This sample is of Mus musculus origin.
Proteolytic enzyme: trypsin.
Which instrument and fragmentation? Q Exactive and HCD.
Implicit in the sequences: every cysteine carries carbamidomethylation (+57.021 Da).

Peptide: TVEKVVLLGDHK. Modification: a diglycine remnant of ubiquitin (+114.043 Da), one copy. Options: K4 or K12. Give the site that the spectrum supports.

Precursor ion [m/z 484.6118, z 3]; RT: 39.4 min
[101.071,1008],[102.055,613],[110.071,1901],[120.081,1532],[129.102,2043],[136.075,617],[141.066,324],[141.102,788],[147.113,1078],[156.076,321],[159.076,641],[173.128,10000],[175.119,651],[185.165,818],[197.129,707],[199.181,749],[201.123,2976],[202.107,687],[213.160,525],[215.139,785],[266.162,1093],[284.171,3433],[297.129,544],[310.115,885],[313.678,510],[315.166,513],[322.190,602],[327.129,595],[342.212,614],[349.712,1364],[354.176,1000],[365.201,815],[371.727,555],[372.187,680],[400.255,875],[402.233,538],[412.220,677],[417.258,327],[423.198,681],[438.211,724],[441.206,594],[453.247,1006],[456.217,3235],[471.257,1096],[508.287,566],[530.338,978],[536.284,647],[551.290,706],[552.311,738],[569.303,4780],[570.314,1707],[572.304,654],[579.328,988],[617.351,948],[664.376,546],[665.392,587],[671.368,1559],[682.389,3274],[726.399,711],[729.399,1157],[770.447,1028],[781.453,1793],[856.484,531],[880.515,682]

K4 carries the modification: TVEK(+114.04)VVLLGDHK. Judged by y2 at 284.171, y5 at 569.303 and y6 at 682.389, the fit is to K4 and not to K12.

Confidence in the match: 0.99
Interpreted peaks:
173.13 → a2
569.30 → y5
284.17 → y2
682.39 → y6
456.22 → y4
201.12 → b2
129.10 → y1-H2O
110.07 → immonium H
781.45 → y7
671.37 → b5
471.26 → internal VEK(+114.04)
266.16 → y2-H2O
147.11 → y1
770.45 → b6
453.25 → internal VEK(+114.04)-H2O
354.18 → internal EK(+114.04)-H2O
617.35 → y10-H2O 2+
310.12 → internal GDH
185.17 → internal VL-CO
438.21 → y4-H2O
551.29 → y5-H2O
880.52 → y8
423.20 → internal LGDH
372.19 → internal EK(+114.04)
572.30 → b4
342.21 → internal K(+114.04)V
102.06 → immonium E
664.38 → y6-H2O
213.16 → internal VL